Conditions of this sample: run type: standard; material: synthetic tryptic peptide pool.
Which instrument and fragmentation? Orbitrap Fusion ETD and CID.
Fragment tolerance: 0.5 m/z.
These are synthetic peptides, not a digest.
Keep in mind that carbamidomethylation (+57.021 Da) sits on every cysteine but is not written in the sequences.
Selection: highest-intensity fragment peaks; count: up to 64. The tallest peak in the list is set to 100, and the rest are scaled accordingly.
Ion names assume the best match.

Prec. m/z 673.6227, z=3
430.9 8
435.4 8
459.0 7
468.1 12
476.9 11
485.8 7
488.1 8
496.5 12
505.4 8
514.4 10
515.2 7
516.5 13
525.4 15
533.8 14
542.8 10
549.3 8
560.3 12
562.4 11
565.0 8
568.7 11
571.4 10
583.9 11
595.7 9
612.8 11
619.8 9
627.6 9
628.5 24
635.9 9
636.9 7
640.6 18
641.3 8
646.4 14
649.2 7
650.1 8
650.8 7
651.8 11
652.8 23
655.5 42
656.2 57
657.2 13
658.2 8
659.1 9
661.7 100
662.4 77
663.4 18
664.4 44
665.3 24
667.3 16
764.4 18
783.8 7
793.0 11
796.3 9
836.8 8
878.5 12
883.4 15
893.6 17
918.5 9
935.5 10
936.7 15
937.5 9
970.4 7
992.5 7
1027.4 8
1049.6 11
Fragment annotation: 435.4 y4, 549.3 y5, 764.4 y7, 878.5 y8, 935.5 y9, 992.5 y10, 1049.6 y11, 525.4 y11^2+, 796.3 b8, 883.4 b9, 970.4 b10, 485.8 b10^2+, 1027.4 b11, 514.4 b11^2+, 542.8 b12^2+, 571.4 b13^2+, 628.5 b14^2+, 793.0 b17^2+, 893.6 b19^2+, 505.4 b11-H2O^2+, 783.8 b17-H2O^2+
Best hit: KM[Oxidation]SGGSTMSSGGGNTNNSNSK (prob. 0.55); or KMSGGSTM[Oxidation]SSGGGNTNNSNSK (prob. 0.45)
Same sequence; the site is what is uncertain.